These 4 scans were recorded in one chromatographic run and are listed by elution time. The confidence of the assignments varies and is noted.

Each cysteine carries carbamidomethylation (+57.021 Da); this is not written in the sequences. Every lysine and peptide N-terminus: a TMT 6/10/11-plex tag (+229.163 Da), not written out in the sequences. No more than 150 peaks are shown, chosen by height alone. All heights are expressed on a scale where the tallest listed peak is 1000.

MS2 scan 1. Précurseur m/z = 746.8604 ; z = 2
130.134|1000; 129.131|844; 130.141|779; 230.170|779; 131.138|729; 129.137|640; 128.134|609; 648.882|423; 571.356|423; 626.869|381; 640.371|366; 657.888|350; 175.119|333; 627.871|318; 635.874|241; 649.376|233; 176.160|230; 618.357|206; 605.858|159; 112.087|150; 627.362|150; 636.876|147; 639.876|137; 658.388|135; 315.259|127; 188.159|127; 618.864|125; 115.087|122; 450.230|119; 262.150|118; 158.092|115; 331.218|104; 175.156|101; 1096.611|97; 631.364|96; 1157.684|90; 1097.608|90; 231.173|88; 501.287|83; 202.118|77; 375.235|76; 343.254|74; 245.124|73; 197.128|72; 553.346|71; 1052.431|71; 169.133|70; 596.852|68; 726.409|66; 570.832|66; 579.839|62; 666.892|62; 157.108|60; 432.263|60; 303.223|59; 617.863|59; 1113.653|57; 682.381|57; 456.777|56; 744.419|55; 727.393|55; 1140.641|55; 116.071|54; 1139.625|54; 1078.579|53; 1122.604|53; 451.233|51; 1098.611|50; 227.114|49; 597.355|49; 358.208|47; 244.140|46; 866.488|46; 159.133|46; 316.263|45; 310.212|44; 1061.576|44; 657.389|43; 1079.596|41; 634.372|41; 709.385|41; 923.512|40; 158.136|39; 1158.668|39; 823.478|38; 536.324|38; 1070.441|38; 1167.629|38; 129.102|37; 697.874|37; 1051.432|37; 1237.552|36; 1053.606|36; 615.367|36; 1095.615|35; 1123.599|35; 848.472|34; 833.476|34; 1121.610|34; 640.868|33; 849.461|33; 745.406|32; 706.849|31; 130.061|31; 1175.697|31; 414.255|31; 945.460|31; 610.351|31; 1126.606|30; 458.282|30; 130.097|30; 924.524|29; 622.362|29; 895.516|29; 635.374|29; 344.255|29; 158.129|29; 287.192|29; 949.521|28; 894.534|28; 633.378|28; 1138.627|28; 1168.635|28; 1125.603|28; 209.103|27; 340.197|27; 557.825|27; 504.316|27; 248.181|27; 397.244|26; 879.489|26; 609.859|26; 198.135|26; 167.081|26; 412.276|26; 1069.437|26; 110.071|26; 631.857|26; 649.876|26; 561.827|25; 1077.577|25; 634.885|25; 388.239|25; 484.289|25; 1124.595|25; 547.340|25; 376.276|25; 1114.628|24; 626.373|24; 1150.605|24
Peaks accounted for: y(1) +R (175.119); y(2) +S (262.150); y(3) +L (375.235); y(5) +PV (571.356); b(1) +T (331.218); b(2) +T (432.263); y(1)-18 (157.108); y(1)-17 (158.092); y(2)-18 (244.140); y(2)-17 (245.124); y(3)-17 (358.208); y(5)-18 (553.346); y(6)-98 (640.371); b(2)-18 (414.255); b(3)-98 (501.287); b(4)-98 (657.389); a(1) (303.223); prec-98(2+) (697.874); internal PVL (310.212); internal PVLS (397.244); imm(R-17) (112.087); intact tag (230.170); reporter ion (128.134); reporter ion (129.131); reporter ion (129.137); reporter ion (130.134); reporter ion (130.141); reporter ion (131.138); intact tag+i (231.173)
Interpretation: TTS(ph)RS(ph)PVLSR
Reliability: high, 85%
Not ruled out: TT(ph)SRS(ph)PVLSR, very low, 10%
Same sequence; the site is what is uncertain.

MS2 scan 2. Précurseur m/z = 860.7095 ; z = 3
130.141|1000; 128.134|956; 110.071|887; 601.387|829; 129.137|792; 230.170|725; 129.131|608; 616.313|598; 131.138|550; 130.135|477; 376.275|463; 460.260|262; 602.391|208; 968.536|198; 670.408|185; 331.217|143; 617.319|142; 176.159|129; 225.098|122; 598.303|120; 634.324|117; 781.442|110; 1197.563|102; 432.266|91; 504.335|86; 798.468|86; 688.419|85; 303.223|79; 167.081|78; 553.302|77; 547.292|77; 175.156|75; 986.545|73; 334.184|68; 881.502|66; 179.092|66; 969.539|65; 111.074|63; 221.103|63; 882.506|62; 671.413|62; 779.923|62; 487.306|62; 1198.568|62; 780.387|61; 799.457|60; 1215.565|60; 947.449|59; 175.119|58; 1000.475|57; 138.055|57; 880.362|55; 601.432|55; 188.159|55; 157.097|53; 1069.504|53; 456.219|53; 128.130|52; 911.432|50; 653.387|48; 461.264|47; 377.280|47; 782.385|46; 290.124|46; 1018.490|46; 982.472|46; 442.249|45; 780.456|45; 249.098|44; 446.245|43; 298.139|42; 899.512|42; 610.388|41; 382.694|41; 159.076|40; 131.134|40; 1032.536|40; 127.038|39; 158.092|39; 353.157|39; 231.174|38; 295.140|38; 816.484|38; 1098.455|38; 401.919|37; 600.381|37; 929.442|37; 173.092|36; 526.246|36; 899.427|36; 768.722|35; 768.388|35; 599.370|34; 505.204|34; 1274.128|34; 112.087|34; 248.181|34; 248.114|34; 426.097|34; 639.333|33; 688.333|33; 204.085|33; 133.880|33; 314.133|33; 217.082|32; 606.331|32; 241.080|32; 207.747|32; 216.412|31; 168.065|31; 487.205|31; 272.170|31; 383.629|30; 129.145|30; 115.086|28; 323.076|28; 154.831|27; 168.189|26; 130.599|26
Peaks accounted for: y(1) +K (376.275); y(2) +Q (504.335); y(3) +P (601.387); y(4) +S (688.419); y(5) +Q (816.484); b(1) +T (331.217); b(2) +E (460.260); b(3) +S (547.292); b(4) +S (634.324); b(7) +PSE (947.449); b(8) +A (1018.490); y(2)-17 (487.306); y(4)-18 (670.408); y(5)-18 (798.468); y(5)-17 (799.457); y(6)-64 (899.512); y(7)-98 (1032.536); b(2)-18 (442.249); b(4)-18 (616.313); b(7)-18 (929.442); b(8)-18 (1000.475); b(10)-98 (1215.565); a(1) (303.223); a(2) (432.266); a(4) (606.331); internal ES (217.082); internal PSE (314.133); imm(H) (110.071); intact tag (230.170); reporter ion (128.130); reporter ion (128.134); reporter ion (129.131); reporter ion (129.137); reporter ion (129.145); reporter ion (130.135); reporter ion (130.141); reporter ion (131.134); reporter ion (131.138); imm(H)+i (111.074); intact tag+i (231.174); y(1)+i (377.280); b(2)+i (461.264); y(3)+i (602.391); b(4)-18+i (617.319); y(4)-18+i (671.413)
Interpretation: TESSPSEAS(ph)QHS(ph)M(ox)QSPQK
Reliability: low, 50%
Not ruled out: TESSPSEAS(ph)QHSM(ox)QS(ph)PQK, very low, 20%; TESSPS(ph)EASQHS(ph)M(ox)QSPQK, very low, 15%; TESSPS(ph)EASQHSM(ox)QS(ph)PQK, very low, 5%
Same sequence; the site is what is uncertain.

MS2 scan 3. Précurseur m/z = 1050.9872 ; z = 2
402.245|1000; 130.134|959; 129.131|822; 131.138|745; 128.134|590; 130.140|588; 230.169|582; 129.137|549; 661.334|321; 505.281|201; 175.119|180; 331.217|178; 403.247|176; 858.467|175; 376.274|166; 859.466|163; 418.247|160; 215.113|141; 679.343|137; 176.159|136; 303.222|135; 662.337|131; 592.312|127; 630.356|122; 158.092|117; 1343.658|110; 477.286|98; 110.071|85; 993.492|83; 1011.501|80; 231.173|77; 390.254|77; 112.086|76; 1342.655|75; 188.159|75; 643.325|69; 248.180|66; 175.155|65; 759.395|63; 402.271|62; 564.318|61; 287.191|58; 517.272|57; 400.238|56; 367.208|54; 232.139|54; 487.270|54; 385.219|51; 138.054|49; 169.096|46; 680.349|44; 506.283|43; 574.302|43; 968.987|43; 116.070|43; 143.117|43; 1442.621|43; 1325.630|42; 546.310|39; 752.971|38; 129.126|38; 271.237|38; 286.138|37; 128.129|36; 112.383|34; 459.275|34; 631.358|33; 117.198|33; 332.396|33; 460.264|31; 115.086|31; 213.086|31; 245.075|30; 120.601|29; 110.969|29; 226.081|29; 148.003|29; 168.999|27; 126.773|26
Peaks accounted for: y(1) +R (175.119); y(2) +G (232.139); y(4) +GI (402.245); y(5) +D (517.272); y(6) +I (630.356); y(7) +E (759.395); y(8) +V (858.467); y(13) (1342.655); b(1) +T (331.217); b(2) +S (418.247); b(3) +S (505.281); b(4) +S (592.312); y(1)-17 (158.092); y(2)-17 (215.113); y(4)-17 (385.219); y(13)-17 (1325.630); b(2)-18 (400.238); b(3)-18 (487.270); b(4)-18 (574.302); b(5)-98 (661.334); a(1) (303.222); a(2) (390.254); a(3) (477.286); a(4) (564.318); internal PA (169.096); internal IDG (286.138); imm(R-17) (112.086); intact tag (230.169); reporter ion (128.129); reporter ion (128.134); reporter ion (129.126); reporter ion (129.131); reporter ion (129.137); reporter ion (130.134); reporter ion (130.140); reporter ion (131.138); intact tag+i (231.173); y(4)+i (403.247); b(3)+i (506.283); y(6)+i (631.358); b(5)-98+i (662.337); y(8)+i (859.466); y(13)+i (1343.658)
Interpretation: TSSSS(ph)PANSDVEIDGIGR
Reliability: high, 90%
Not ruled out: TSSSSPANS(ph)DVEIDGIGR, very low, 5%
Same sequence; the site is what is uncertain.

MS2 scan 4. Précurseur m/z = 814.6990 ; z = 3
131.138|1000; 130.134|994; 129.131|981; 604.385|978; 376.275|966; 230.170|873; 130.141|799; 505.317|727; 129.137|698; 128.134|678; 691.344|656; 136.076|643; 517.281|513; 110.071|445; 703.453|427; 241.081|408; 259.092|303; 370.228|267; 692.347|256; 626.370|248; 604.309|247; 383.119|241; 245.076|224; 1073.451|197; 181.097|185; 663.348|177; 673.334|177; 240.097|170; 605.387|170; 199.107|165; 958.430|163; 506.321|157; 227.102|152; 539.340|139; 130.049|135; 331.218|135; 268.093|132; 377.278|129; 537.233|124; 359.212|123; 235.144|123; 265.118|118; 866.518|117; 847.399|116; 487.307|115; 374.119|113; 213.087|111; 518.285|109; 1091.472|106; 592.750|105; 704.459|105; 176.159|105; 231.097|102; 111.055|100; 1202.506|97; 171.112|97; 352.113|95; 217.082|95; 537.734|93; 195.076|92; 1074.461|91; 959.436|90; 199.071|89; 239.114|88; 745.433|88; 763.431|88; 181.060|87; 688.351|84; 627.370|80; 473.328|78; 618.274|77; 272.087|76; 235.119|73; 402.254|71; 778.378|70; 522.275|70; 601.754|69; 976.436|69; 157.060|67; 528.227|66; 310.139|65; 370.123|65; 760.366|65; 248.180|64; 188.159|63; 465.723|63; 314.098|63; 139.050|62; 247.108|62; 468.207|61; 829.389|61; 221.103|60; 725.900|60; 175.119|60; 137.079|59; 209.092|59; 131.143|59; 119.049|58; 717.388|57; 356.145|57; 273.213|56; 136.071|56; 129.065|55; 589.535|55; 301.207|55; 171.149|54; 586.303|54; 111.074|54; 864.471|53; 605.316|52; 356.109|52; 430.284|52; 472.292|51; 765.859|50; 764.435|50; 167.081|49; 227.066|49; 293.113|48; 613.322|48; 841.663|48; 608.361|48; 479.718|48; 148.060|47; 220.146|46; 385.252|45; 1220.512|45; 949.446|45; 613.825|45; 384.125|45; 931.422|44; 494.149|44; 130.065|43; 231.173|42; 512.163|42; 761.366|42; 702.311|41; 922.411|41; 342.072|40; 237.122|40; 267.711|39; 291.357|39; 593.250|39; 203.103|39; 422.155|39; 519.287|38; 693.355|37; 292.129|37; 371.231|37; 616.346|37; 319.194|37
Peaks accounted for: y(1) +K (376.275); y(2) +E (505.317); y(3) +V (604.385); y(4) +V (703.453); y(5) +Y (866.518); b(1) +T (331.218); b(2) +A (402.254); b(3) +D (517.281); b(4) +S (604.309); b(5) +S (691.344); b(6) +S (778.378); y(2)-18 (487.307); b(4)-18 (586.303); b(5)-18 (673.334); b(6)-18 (760.366); b(7)-98 (847.399); b(8)-98 (976.436); b(9)-98 (1091.472); b(10)-98 (1220.512); a(5) (663.348); internal ED-28 (217.082); internal ED-18 (227.066); internal EE-28 (231.097); internal EE-18 (241.081); internal ED (245.076); internal EE (259.092); internal EY-28 (265.118); internal EY (293.113); internal EDE-18 (356.109); internal EDE (374.119); internal EEY (422.155); imm(Y) (136.076); intact tag (230.170); reporter ion (128.134); reporter ion (129.131); reporter ion (129.137); reporter ion (130.134); reporter ion (130.141); reporter ion (131.138); reporter ion (131.143); imm(Y)+i (137.079); intact tag+i (231.173); y(1)+i (377.278); y(2)+i (506.321); b(3)+i (518.285); b(3)+2i (519.287); b(4)+i (605.316); y(3)+i (605.387); b(5)+i (692.347); b(5)+2i (693.355); y(4)+i (704.459); b(6)-18+i (761.366)
Interpretation: TADSSSS(ph)EDEEEYVVEK
Reliability: high, 95%
Not ruled out: none

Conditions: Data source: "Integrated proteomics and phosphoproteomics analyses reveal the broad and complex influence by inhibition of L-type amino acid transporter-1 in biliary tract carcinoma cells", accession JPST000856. The sample originates from Homo sapiens. Recorded for this sample: strain: KKU-100; material: biliary tract cancer cells; extract: IMAC phosphopeptide enrichment. Proteins were cut into peptides with trypsin. The mass spectrometer was Q Exactive.